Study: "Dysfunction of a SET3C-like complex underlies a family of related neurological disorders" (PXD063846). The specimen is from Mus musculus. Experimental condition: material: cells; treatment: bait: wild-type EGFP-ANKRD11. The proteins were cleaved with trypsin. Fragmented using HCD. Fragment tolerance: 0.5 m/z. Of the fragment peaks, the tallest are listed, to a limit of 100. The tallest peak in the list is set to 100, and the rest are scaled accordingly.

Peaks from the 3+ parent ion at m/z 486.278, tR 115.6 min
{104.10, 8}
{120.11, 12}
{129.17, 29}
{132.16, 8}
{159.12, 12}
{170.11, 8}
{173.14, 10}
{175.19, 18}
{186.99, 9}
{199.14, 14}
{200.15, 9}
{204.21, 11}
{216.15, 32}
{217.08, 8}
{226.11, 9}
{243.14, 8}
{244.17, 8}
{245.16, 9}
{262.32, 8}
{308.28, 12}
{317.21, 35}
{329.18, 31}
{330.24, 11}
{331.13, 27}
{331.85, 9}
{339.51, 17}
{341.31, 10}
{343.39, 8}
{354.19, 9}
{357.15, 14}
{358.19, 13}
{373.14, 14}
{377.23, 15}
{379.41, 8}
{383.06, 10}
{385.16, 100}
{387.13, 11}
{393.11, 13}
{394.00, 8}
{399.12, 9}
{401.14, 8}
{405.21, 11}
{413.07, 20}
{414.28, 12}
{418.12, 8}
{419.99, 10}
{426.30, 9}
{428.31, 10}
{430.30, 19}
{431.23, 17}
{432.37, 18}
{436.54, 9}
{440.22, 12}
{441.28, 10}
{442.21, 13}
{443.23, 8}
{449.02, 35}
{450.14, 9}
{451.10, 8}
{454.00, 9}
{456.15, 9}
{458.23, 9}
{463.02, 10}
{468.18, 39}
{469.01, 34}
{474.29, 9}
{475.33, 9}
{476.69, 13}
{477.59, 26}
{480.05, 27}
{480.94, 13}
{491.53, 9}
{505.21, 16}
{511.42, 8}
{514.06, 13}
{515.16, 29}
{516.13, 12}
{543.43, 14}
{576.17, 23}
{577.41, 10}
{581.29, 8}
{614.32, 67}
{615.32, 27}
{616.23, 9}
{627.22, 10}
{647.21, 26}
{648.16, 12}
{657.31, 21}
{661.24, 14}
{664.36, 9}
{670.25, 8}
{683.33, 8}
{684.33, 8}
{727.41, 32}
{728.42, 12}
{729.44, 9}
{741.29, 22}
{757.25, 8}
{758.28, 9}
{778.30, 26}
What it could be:
* VANSPTMVNLLLGK: good, 90%
Molecular formula: C64H113N17O19S | Theoretical neutral mass: 1455.8119 Da | Matched intensity: 12% | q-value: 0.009 | Source protein: Ankyrin repeat domain-containing protein 11 (Ankrd11, E9Q4F7) | Protein positions: 273-286 | Protein's organism: Mus musculus | Observed mass: 1455.812 Da | Stretches of unproven order: V1-V8, N9-L10, G13-K14
Assigned peaks: y_3 (317.21), b_9-H2O^2+ (449.02), y_6^2+ (329.18), y_6 (657.31), y_4 (430.30), y_5 or y_10^2+ (543.43), y_2 (204.21), imm(M) (104.10), y_13-H2O^2+ (670.25), b_8^2+ (401.14)